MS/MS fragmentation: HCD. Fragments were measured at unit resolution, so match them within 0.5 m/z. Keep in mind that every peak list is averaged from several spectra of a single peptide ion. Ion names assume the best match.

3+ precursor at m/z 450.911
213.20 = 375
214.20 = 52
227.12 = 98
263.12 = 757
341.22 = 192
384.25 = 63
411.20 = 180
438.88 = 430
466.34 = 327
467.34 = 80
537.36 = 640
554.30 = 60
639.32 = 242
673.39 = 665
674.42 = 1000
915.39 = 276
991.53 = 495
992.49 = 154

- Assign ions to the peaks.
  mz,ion
466.34,y4
537.36,y5
674.42,y6
438.88,y8²⁺
991.53,y9
213.20,b2
467.34,y4+i
992.49,y9+i

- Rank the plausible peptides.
  * VIFDAMHAL[Label:13C(6)]EAK (prob. 99%)